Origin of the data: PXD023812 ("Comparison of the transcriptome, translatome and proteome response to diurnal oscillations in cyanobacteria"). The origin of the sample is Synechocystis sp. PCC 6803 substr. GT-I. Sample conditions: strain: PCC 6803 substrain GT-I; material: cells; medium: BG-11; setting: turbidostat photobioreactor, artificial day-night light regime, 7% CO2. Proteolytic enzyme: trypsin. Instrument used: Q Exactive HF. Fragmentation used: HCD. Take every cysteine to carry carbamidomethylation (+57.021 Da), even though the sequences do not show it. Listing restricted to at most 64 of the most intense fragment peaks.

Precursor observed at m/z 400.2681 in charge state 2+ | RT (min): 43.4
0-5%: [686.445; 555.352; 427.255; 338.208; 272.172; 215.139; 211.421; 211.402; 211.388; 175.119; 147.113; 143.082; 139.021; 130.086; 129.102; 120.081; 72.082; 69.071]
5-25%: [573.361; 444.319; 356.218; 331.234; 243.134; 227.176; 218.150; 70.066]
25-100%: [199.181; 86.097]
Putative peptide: ILELLAK, probability 0.50 / LLELLAK, probability 0.50
These differ only by I and L, which have the same mass.
Neutral mass: 798.522 Da
Peak labels for the leading candidate: 86.097: imm L/I | 129.102: y1-18 | 130.086: y1-17 | 147.113: y1 | 199.181: a2 | 215.139: internal LE-28 | 218.150: y2 | 227.176: b2 | 243.134: internal LE | 331.234: y3 | 338.208: b3-18 | 356.218: b3 | 427.255: internal ELLA | 444.319: y4 | 555.352: y5-18 | 573.361: y5 | 686.445: y6